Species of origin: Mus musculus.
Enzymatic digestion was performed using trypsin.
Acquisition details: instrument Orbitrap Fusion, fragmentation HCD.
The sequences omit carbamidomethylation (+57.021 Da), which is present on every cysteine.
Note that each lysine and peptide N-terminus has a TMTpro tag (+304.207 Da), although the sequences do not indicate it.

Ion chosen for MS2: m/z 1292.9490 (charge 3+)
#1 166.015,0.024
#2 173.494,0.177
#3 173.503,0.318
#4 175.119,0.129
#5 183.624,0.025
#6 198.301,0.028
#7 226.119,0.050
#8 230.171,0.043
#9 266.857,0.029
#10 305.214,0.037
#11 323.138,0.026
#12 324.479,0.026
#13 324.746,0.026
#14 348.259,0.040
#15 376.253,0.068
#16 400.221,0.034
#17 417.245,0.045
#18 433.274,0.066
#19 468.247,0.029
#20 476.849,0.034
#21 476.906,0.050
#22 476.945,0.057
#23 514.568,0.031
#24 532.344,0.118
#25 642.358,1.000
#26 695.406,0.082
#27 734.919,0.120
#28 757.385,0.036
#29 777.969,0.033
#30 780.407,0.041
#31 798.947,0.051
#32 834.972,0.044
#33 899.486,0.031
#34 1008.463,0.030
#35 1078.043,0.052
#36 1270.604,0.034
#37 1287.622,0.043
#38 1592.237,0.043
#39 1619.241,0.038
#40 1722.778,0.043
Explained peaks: 175.12 y1 | 417.25 y3 | 642.36 y5 | 757.39 y6 | 1722.78 y15 | 376.25 b1 | 433.27 b2 | 532.34 b3 | 695.41 b4 | 734.92 b8^2+ | 798.95 b9^2+ | 1078.04 b14^2+ | 400.22 y3-NH3 | 348.26 a1 | 226.12 PQ internal | 468.25 PQLE internal | 305.21 cleaved tag
Top candidate: AGVYPEKDQAENEDGAQENTFSMDPQLER, probability 0.90
Modified residues: only the fixed ones | Formula: C152[13C]14H256N40[15N]4O60S | Calculated monoisotopic mass: 3875.8405 Da | Mass error: -4.0 ppm | Explained intensity: 62% | Backbone bonds with an ion: 11 of 28 | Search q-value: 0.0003 | Protein: Dynamin-2 (Dnm2, P39054) | Taxon: Mus musculus | Stretches of unproven order: P5-D8, A10-D14, G15-M23, P25-Q26, L27-E28